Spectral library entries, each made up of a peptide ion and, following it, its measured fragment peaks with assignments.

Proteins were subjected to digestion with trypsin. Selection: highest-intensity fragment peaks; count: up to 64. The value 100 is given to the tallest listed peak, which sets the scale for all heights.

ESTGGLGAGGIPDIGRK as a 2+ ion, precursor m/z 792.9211
110.072	4	?
129.103	3	y1-H2O
147.113	4	y1
175.119	11	?
187.108	5	?
204.134	4	?
210.025	3	?
216.098	5	int(TGG)
232.075	21	?
259.093	5	?
275.125	4	?
312.097	14	?
330.108	6	?
343.206	3	y3-NH3
345.224	4	?
348.120	3	?
357.141	4	b4-H2O
360.236	21	y3
375.137	4	?
381.178	3	?
396.150	10	?
414.163	25	b5-H2O
455.215	4	?
473.321	55	y4
499.253	4	?
509.238	5	?
527.244	13	b6-H2O
557.306	4	?
584.270	10	b7-H2O
588.339	3	y5
617.344	3	?
655.304	4	b8-H2O
674.355	17	?
684.885	5	y15++
685.399	100	y6
722.311	4	?
751.337	4	?
769.368	5	?
783.915	15	parent-H2O++
784.427	19	?
787.359	5	b10
822.432	4	?
855.514	18	y8
900.450	5	b11
908.459	11	?
912.526	57	y9
914.546	7	?
923.367	5	?
925.373	4	?
983.573	19	y10
1022.508	12	?
1023.510	17	?
1025.422	10	?
1040.588	66	y11
1042.572	4	?
1077.573	5	?
1153.662	6	y12
1232.022	4	?
1236.603	10	?
1237.609	12	?
1253.530	11	?
1255.508	4	?
1267.732	3	y14
1353.601	9	?
Confidence in the match: almost certain